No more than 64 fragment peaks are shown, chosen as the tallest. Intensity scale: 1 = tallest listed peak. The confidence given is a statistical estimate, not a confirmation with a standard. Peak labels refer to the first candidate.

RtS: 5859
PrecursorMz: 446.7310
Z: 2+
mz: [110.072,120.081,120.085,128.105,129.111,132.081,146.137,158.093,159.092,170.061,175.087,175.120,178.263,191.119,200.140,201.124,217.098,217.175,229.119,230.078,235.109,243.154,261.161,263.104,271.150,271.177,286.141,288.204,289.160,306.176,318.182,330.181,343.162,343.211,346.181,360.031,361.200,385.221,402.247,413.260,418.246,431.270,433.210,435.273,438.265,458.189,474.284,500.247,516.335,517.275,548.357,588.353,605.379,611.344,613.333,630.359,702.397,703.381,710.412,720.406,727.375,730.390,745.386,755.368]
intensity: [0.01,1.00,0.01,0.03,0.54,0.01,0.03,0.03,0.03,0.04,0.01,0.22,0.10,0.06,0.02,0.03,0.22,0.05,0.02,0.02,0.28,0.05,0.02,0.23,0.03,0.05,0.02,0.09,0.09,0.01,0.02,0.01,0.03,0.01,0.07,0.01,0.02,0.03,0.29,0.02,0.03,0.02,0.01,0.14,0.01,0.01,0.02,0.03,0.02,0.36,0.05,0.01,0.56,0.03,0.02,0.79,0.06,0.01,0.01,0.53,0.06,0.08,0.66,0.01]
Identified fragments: [(120.081, "Imm-F"), (158.093, "y1-NH3"), (175.120, "y1"), (201.124, "int. DL-CO"), (229.119, "int. DL"), (230.078, "int. DN"), (235.109, "a2"), (263.104, "b2"), (271.177, "y2-NH3"), (288.204, "y2"), (343.162, "int. LDN"), (385.221, "y3-NH3"), (402.247, "y3"), (458.189, "int. DLDN"), (500.247, "y4-NH3"), (517.275, "y4"), (613.333, "y5-NH3"), (630.359, "y5"), (727.375, "y6-H2O"), (745.386, "y6")]
Likeliest peptide: FDLDNIR, 0.99
PTMs: none; Molecular formula: C39H61N11O13; Monoisotopic mass: 891.4450 Da; Protein match: Protein HflC (hflC, Q2K6H1); Residues: 73-79; Measured neutral mass: 891.447 Da; Residues the ladder does not order: none

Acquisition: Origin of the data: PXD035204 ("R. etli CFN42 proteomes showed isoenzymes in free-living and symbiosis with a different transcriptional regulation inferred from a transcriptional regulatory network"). Source organism: Rhizobium etli CFN 42. Sample details: strain: CFN42; material: bacteroids from root nodules; setting: symbiosis with Phaseolus vulgaris; time: 18 days post-inoculation. Enzyme used for proteolysis: trypsin. The peptide ions were fragmented by HCD; the mass spectrometer was LTQ.